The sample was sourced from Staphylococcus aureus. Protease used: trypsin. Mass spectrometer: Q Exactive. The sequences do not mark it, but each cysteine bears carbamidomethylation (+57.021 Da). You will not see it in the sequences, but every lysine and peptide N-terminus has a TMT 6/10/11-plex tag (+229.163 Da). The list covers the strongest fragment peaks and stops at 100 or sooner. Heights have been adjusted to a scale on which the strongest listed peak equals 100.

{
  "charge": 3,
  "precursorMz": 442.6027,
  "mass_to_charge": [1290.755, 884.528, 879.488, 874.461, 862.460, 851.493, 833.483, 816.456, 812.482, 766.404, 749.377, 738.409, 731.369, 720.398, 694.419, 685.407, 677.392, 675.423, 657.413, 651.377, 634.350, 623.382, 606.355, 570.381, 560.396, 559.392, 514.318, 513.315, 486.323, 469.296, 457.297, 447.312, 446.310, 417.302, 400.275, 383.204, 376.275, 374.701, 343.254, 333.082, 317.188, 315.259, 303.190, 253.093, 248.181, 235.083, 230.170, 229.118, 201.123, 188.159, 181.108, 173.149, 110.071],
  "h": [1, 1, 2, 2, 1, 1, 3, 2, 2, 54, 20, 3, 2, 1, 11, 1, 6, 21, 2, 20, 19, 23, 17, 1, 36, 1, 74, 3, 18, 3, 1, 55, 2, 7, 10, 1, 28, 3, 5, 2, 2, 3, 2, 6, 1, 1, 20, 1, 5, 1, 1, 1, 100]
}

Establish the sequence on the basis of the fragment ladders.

The precursor is at m/z 442.6027, its charge is 3+, and its neutral mass is 1324.786 Da.

y series, read from the C-terminus, starting from water plus a proton (19.018):
y1 376.275: +357.257 = K(+229.16)
y2 447.312: +71.037 = A
y3 560.396: +113.084 = L/I
y4 675.423: +115.027 = D
y5 812.482: +137.059 = H
From the last y ion up to MH+: 513.31 = a gap that fits Q + R, after taking off the terminal +229.16 (order open)

b-ion ladder, read starting at the N-terminus, from a single proton (1.007):
b1 343.254: +342.247 = L/I with the terminal +229.16
b2 400.275: +57.021 = G
b3 514.318: +114.043 = N
b4 651.377: +137.059 = H
b5 766.404: +115.027 = D
b6 879.488: +113.084 = L/I
Step from the last b ion to MH+ less water: 428.29 = a gap that fits A + K(+229.16) (order open)

The matched peptide reads LGNHDLAK and has a calculated mass of 1324.787 Da. The steps do not tell L from I, so the letters chosen there are not shown by the ladders.

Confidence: 99%
Peak annotations: 376.275 (y(1) +K), 447.312 (y(2) +A), 560.396 (y(3) +L), 675.423 (y(4) +D), 812.482 (y(5) +H), 343.254 (b(1) +L), 400.275 (b(2) +G), 514.318 (b(3) +N), 651.377 (b(4) +H), 766.404 (b(5) +D), 879.488 (b(6) +L), 657.413 (y(4)-H2O), 634.350 (b(4)-NH3), 317.188 (b(4)-H2O^2), 749.377 (b(5)-NH3), 374.701 (b(5)-H2O^2), 862.460 (b(6)-NH3), 315.259 (a(1)), 486.323 (a(3)), 623.382 (a(4)), 738.409 (a(5)), 851.493 (a(6)), 201.123 (internal DL-CO), 229.118 (internal DL), 253.093 (internal HD), 110.071 (H immonium), 230.170 (cleaved tag)